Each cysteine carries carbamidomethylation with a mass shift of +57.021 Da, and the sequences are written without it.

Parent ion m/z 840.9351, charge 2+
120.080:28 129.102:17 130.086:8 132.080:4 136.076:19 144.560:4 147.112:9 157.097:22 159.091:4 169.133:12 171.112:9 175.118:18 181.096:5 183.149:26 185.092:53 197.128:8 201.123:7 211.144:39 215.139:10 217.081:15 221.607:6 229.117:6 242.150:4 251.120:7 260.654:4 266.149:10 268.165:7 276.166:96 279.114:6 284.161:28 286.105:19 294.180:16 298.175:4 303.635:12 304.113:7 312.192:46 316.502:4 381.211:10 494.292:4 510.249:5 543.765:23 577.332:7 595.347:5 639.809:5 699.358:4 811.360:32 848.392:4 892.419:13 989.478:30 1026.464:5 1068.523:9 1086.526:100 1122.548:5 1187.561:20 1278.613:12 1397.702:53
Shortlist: no peptide assigned
Neutral mass: 1679.856 Da

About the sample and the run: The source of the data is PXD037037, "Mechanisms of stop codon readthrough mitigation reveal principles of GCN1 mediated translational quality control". Species listed for the study: Caenorhabditis elegans and Homo sapiens. enzyme=trypsin. Precursors were fragmented using HCD; instrument: Q Exactive HF.